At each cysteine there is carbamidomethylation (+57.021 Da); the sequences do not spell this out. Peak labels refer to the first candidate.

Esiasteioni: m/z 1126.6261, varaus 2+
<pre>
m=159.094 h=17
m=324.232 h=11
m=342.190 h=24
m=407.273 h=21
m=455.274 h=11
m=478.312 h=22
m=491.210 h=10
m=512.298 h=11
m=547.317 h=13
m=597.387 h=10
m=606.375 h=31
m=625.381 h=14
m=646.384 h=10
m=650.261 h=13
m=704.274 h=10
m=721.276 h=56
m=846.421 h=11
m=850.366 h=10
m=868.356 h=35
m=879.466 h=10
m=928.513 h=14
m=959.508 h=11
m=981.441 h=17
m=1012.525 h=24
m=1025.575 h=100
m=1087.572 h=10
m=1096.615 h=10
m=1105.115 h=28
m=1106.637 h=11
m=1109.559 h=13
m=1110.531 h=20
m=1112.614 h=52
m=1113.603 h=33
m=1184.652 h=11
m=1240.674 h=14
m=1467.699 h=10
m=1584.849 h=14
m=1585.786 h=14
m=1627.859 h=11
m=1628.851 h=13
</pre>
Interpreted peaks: no assignments
Proposed peptide: no peptide assigned
Neutral mass: 2251.238 Da

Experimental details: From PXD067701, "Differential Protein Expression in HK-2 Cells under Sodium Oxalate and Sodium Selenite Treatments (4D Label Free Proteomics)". Species sampled: Homo sapiens. Experimental condition: strain: HK-2; material: cells. Proteolysis: trypsin. Instrument and fragmentation method: Q Exactive, HCD.